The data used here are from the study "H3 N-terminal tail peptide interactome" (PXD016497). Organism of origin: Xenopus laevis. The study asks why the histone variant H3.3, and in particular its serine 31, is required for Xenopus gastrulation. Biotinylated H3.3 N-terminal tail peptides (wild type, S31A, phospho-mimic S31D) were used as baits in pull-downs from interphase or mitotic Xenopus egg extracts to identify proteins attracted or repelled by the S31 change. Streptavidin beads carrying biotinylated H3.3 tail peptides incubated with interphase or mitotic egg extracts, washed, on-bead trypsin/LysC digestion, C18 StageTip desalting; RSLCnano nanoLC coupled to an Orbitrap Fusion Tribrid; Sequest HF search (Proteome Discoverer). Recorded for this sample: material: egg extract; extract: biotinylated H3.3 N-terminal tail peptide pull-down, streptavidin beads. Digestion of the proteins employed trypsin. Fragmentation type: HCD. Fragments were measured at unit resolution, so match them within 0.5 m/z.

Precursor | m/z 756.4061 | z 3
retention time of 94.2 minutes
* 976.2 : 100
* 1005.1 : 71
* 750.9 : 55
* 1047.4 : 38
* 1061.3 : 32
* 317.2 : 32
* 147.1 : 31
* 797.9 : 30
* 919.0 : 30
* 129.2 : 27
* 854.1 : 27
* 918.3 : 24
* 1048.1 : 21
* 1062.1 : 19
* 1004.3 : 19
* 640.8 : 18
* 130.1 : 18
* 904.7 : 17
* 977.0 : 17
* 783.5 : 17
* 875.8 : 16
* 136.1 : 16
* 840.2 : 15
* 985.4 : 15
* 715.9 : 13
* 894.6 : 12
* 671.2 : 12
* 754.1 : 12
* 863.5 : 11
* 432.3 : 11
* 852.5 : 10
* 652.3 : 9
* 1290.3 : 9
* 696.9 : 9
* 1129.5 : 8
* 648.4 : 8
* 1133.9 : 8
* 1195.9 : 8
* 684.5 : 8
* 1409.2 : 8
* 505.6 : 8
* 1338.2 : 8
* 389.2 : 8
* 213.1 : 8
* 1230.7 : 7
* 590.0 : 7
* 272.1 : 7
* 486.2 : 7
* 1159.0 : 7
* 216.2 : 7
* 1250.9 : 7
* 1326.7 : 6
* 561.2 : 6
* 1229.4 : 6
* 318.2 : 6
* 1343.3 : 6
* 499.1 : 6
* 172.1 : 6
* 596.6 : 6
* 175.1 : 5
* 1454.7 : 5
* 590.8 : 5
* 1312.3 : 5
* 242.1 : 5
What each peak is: y1 at 147.1; y3 at 317.2; y4 at 432.3; y5 at 561.2; y8 at 894.6; b2 at 272.1; b6 at 684.5; b13^2 at 715.9; b15^2 at 854.1; b16^2 at 919.0; b17^2 at 976.2; b18^2 at 1004.3; b19^2 at 1061.3; y2-H2O at 242.1; y14-H2O^2 at 783.5; a1 or y1-H2O at 129.2; immonium Y at 136.1
Peptide: RDLLSVIGREFSGYIEDGLK
Estimated confidence: confident, 99%
Monoisotopic mass: 2266.1957 Da
Precursor mass error: +0.3 ppm
Share of listed intensity explained: 39%
Bonds covered: 9 of 19
Order taken from the database: R1-D2, L3-V6, I7-S12, Y14-I15